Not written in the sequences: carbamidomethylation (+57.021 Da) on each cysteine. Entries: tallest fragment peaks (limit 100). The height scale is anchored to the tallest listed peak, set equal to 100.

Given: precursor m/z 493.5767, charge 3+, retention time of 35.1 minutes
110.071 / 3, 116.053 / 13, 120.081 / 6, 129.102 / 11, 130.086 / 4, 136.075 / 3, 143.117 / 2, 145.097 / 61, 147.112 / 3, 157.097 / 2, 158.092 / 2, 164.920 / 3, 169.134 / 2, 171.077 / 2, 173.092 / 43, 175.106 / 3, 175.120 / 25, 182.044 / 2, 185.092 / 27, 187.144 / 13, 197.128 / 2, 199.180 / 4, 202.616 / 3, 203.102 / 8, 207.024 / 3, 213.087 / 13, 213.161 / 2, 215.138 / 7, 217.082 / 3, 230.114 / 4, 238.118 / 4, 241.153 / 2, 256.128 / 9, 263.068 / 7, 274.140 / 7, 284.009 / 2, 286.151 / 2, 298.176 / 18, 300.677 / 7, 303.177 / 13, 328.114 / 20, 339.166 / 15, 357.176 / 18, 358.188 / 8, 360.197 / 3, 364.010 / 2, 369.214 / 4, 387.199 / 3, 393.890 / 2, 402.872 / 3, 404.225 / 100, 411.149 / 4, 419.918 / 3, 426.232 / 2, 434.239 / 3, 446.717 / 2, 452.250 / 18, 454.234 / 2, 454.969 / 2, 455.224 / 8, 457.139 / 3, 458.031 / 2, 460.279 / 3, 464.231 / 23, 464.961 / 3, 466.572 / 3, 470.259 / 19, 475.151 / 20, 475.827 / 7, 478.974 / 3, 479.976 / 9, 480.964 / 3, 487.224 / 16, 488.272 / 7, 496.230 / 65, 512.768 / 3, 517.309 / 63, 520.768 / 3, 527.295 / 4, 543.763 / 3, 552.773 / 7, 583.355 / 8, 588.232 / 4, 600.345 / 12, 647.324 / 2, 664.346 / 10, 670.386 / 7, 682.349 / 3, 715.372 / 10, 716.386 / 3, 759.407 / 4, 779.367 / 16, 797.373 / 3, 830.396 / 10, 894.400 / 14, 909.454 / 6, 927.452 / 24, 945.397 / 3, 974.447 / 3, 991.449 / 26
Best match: TATTLPDDM(+15.99)ITQR, firm
Mass error: +0.0 ppm | Matched intensity: 75% | Protein match: DnaJ homolog subfamily C member 1 (DNAJC1, Q96KC8) | Observed mass: 1477.708 Da | Residues the ladder does not order: T1-A2
Ion assignments: a2 (145.10) | y1-NH3 (158.09) | b2 (173.09) | TT-CO internal (175.11) | y1 (175.12) | PD-CO internal (185.09) | TL-CO internal (187.14) | TL-H2O internal (197.13) | y3++ (202.62) | TT internal (203.10) | PD internal (213.09) | TL internal (215.14) | TQ internal (230.11) | b3-H2O (256.13) | DM(+15.99) internal (263.07) | b3 (274.14) | y2-NH3 (286.15) | y2 (303.18) | PDD internal (328.11) | b4-H2O (357.18) | y3-NH3 (387.20) | y3 (404.23) | a5 (460.28) | y8-CH4SO++ (464.23) | b5-H2O (470.26) | PDDM(+15.99) internal (475.15) | y8-H2O++ (487.22) | b5 (488.27) | y8++ (496.23) | y4 (517.31) | y9-H2O++ (543.76) | y9++ (552.77) | PDDM(+15.99)I internal (588.23) | y5-CH4SO (600.35) | y5-NH3 (647.32) | y5 (664.35) | b7-H2O (682.35) | y6-CH4SO (715.37) | y6 (779.37) | b8-H2O (797.37) | y7-CH4SO (830.40) | y7 (894.40) | y8-CH4SO (927.45) | y8 (991.45)

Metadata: In terms of species, the sample is from Homo sapiens. enzyme=trypsin. Note that fragmentation was by HCD.